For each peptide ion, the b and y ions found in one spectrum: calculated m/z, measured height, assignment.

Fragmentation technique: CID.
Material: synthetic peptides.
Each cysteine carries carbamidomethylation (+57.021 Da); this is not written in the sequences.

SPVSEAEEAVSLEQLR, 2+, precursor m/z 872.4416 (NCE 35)
m=284.160 h=2 = b3,
m=288.203 h=3 = y2,
m=371.193 h=2 = b4,
m=416.262 h=12 = y3,
m=500.235 h=5 = b5,
m=545.304 h=33 = y4,
m=571.272 h=6 = b6,
m=658.388 h=22 = y5,
m=700.315 h=9 = b7,
m=730.865 h=1 = y13^2+,
m=745.420 h=100 = y6,
m=780.399 h=2 = y14^2+,
m=828.926 h=3 = y15^2+,
m=829.357 h=17 = b8,
m=844.489 h=41 = y7,
m=900.395 h=21 = b9,
m=915.526 h=26 = y8,
m=999.463 h=56 = b10,
m=1044.568 h=19 = y9,
m=1086.495 h=9 = b11,
m=1173.611 h=18 = y10,
m=1199.579 h=7 = b12,
m=1244.648 h=16 = y11,
m=1328.622 h=9 = b13,
m=1373.691 h=5 = y12,
m=1456.680 h=4 = b14,
m=1460.723 h=10 = y13,
m=1569.764 h=6 = b15

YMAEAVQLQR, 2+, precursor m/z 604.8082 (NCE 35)
m=175.119 h=4 = y1,
m=295.111 h=24 = b2,
m=303.178 h=17 = y2,
m=366.148 h=13 = b3,
m=416.262 h=30 = y3,
m=422.238 h=1 = y7^2+,
m=457.756 h=14 = y8^2+,
m=495.191 h=20 = b4,
m=523.277 h=5 = y9^2+,
m=544.320 h=58 = y4,
m=566.228 h=23 = b5,
m=643.389 h=44 = y5,
m=665.296 h=32 = b6,
m=714.426 h=45 = y6,
m=793.355 h=19 = b7,
m=843.468 h=30 = y7,
m=906.439 h=19 = b8,
m=914.505 h=100 = y8,
m=1034.498 h=17 = b9,
m=1045.546 h=2 = y9

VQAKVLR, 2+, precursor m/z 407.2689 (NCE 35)
m=175.119 h=9 = y1,
m=228.134 h=29 = b2,
m=288.203 h=6 = y2,
m=293.705 h=5 = y5^2+,
m=299.171 h=9 = b3,
m=357.735 h=19 = y6^2+,
m=387.271 h=18 = y3,
m=427.266 h=2 = b4,
m=515.366 h=20 = y4,
m=526.335 h=3 = b5,
m=586.404 h=100 = y5,
m=639.419 h=3 = b6,
m=714.462 h=3 = y6

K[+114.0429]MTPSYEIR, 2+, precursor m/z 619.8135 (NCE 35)
m=175.119 h=1 = y1,
m=286.647 h=1 = b4^2+,
m=288.203 h=14 = y2,
m=290.658 h=2 = y4^2+,
m=330.163 h=1 = b5^2+,
m=334.174 h=1 = y5^2+,
m=374.186 h=48 = b2,
m=382.701 h=2 = y6^2+,
m=417.246 h=9 = y3,
m=433.224 h=3 = y7^2+,
m=475.233 h=61 = b3,
m=476.216 h=8 = b7^2+,
m=498.745 h=3 = y8^2+,
m=532.758 h=3 = b8^2+,
m=572.286 h=3 = b4,
m=580.309 h=9 = y4,
m=659.318 h=3 = b5,
m=667.341 h=4 = y5,
m=764.394 h=93 = y6,
m=822.381 h=5 = b6,
m=865.441 h=100 = y7,
m=951.424 h=12 = b7,
m=996.482 h=7 = y8,
m=1064.508 h=6 = b8

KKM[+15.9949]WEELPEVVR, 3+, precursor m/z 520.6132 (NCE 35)
m=175.119 h=3 = y1,
m=274.187 h=2 = y2,
m=300.179 h=70 = y5^2+,
m=356.721 h=5 = y6^2+,
m=360.181 h=2 = b5^2+,
m=373.256 h=12 = y3,
m=404.233 h=2 = b3,
m=424.702 h=4 = b6^2+,
m=481.244 h=46 = b7^2+,
m=485.764 h=1 = y8^2+,
m=502.298 h=22 = y4,
m=529.771 h=2 = b8^2+,
m=578.803 h=1 = y9^2+,
m=590.312 h=2 = b4,
m=594.292 h=7 = b9^2+,
m=599.351 h=100 = y5,
m=643.826 h=2 = b10^2+,
m=693.360 h=3 = b11^2+,
m=712.435 h=5 = y6,
m=716.369 h=21 = y11^2+,
m=719.354 h=3 = b5,
m=841.478 h=4 = y7,
m=848.397 h=3 = b6,
m=961.481 h=17 = b7